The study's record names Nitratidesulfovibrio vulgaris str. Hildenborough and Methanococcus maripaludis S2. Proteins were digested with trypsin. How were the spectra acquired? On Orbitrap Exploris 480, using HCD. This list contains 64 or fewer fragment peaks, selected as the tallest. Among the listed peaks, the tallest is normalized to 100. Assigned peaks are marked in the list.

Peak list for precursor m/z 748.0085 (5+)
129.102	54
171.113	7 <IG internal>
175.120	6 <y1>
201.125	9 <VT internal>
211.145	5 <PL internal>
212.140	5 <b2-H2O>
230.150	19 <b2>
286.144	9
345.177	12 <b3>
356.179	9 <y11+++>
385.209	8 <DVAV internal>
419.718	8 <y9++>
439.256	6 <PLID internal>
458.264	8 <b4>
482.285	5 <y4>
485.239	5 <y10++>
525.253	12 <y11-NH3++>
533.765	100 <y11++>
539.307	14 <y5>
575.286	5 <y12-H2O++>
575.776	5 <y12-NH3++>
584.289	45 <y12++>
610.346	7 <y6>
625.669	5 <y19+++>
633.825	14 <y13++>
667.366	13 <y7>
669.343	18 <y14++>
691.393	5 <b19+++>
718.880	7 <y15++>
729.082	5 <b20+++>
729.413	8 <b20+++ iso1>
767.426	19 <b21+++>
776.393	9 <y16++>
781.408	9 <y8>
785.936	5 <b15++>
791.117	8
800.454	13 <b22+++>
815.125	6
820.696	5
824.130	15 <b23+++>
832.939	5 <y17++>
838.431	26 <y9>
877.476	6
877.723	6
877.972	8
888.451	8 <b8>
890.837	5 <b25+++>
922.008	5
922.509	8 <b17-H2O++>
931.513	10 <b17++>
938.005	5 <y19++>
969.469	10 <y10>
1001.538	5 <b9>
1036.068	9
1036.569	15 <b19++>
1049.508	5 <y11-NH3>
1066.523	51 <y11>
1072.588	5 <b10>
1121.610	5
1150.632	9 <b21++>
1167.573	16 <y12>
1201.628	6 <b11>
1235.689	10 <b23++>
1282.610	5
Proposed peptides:
  TKDIGMLELAEKAGIKYPLIDVAVTPMGNGAGHAVR (0.98)
Elemental formula: C165H275N45O49S2
Monoisotopic mass: 3734.9852 Da
Error: +5.6 ppm
Cleavages seen: 24 of 35
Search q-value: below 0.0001
Source protein: Tetrahydromethanopterin S-methyltransferase subunit H (mtrH, Q6LWY7)